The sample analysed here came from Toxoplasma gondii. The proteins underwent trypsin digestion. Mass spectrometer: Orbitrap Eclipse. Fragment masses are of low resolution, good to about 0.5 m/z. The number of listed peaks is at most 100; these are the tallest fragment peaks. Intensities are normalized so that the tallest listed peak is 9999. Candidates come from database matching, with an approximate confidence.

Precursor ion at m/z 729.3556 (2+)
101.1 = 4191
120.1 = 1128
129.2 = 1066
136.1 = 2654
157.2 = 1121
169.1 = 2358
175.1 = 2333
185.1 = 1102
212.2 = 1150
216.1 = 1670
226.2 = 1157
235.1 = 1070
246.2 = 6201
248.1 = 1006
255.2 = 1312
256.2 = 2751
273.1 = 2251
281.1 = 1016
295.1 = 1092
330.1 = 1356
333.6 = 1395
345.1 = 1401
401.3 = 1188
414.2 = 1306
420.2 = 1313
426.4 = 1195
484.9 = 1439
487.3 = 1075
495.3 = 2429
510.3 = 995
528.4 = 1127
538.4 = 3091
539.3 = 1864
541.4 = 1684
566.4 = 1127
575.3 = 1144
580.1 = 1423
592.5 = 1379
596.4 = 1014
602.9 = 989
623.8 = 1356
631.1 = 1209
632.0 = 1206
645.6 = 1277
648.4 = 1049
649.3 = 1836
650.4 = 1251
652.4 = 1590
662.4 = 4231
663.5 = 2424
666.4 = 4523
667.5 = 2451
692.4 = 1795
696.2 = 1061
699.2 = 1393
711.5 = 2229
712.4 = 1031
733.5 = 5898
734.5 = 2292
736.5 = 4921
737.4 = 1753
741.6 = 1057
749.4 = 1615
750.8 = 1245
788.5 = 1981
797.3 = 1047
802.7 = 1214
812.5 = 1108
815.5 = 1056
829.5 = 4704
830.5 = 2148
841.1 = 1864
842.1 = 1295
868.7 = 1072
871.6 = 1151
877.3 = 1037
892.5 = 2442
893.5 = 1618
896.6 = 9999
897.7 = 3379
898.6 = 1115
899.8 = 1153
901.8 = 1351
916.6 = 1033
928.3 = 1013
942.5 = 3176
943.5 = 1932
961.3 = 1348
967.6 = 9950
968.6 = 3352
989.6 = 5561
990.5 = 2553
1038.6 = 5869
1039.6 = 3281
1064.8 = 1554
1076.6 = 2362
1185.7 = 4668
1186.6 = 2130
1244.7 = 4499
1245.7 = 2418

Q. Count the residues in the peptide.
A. 14 residues.

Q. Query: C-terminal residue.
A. R (arginine).

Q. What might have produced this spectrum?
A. GSQFAAYASLTDAR, very strong

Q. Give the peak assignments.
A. 120.1 (F immonium) | 136.1 (Y immonium) | 157.2 (y1-H2O) | 175.1 (y1) | 246.2 (y2) | 255.2 (b3-H2O) | 256.2 (b3-NH3) | 273.1 (b3) | 420.2 (b4) | 575.3 (y5) | 662.4 (y6) | 663.5 (y6 iso1) | 733.5 (y7) | 734.5 (y7 iso1) | 896.6 (y8) | 897.7 (y8 iso1) | 967.6 (y9) | 968.6 (y9 iso1) | 1038.6 (y10) | 1039.6 (y10 iso1) | 1185.7 (y11) | 1186.6 (y11 iso1)

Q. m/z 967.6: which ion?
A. m/z 967.6 is labelled y9, which refers to the last 9 residues (AYASLTDAR), charge 1+.